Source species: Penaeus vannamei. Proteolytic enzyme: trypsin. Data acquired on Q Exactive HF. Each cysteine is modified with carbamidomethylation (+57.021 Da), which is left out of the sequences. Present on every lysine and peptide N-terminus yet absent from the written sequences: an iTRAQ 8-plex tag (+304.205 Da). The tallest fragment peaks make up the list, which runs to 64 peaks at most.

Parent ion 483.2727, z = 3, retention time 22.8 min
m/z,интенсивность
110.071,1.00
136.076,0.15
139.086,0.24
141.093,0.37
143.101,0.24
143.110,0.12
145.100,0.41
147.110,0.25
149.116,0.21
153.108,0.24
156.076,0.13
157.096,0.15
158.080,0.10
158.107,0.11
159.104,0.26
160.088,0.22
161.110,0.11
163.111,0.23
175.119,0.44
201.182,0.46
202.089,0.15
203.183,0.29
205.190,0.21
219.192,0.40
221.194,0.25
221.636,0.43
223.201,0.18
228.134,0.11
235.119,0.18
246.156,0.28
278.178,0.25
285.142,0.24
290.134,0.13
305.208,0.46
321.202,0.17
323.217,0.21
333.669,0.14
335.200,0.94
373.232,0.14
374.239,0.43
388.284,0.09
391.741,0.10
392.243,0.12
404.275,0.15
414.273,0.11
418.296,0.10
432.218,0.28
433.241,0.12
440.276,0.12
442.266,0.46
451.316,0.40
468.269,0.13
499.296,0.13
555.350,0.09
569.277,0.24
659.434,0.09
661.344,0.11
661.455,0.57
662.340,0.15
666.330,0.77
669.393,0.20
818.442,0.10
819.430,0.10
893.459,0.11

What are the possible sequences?
HLNLPHGEAR
Confidence: confident, 99%

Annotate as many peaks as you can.
110.071 immonium H, 335.200 b3 2+, 666.330 y6, 442.266 b1, 175.119 y1, 221.636 b1 2+, 432.218 y4, 246.156 y2, 278.178 b2 2+, 569.277 y5, 285.142 y5 2+, 669.393 b3, 333.669 y6 2+, 440.276 b5 2+, 414.273 a1, 893.459 y8, 391.741 b4 2+, 555.350 b2

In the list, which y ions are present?
y1, y2, y4, y5, y6 and y8.

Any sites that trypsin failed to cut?
Count: 0.

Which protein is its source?
C-type lectin (C7M84_007127, A0A3R7M7S8), residues 69 to 78 (not unique: other genes encoding it, 1).